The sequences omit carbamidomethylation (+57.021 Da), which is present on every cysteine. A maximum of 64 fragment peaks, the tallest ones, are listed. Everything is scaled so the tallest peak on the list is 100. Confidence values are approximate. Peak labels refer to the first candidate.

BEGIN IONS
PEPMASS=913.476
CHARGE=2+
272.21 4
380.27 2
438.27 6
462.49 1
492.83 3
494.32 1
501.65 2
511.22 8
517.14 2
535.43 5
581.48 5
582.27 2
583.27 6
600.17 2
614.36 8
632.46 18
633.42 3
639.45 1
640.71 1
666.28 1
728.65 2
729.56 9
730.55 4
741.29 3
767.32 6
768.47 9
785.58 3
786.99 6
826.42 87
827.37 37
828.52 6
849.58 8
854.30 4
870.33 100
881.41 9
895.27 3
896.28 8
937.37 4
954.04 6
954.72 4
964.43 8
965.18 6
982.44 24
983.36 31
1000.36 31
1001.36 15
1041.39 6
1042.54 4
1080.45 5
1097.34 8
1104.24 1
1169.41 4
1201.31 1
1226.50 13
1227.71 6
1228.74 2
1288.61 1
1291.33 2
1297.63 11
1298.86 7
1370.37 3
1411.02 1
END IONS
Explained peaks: y_4 (438.27) | b_5-H2O (511.22) | y_5-H2O (517.14) | y_5 (535.43) | b_6-NH3 (583.27) | b_6 (600.17) | y_6-H2O (614.36) | y_6 (632.46) | y_6+i (633.42) | y_7 (729.56) | y_7+i (730.55) | b_8-H2O (767.32) | b_8-NH3 (768.47) | y_8 (826.42) | y_8+i (827.37) | b_9-H2O (854.30) | y_9-NH3 (937.37) | b_10-H2O (982.44) | b_10-NH3 (983.36) | b_10 (1000.36) | b_10+i (1001.36) | y_10 (1041.39) | y_10+i (1042.54) | b_11-NH3 (1080.45) | b_11 (1097.34) | y_11 (1169.41) | y_12 (1226.50) | y_13 (1297.63)
Plausible peptides:
1. EANTLAGQSQPPPPPPPK, probability 99%
PTMs: none; Chemical formula: C81H128N22O26; Calculated monoisotopic mass: 1824.9370 Da; Matched intensity: 63%; Protein: Roquin-1 (RC3H1, Q5TC82); Residues: 998-1015; Protein's organism: Homo sapiens; Measured neutral mass: 1824.937 Da; Order not fixed by the main ion series: E1-L5, S9-Q10, P15-K18

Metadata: Organism of origin: Homo sapiens. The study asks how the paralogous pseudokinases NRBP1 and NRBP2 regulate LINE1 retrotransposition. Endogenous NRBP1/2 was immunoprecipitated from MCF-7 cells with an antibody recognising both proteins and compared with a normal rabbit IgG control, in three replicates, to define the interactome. Proteins were proteolysed with trypsin. Low-resolution MS/MS; allow 0.5 m/z on fragment masses.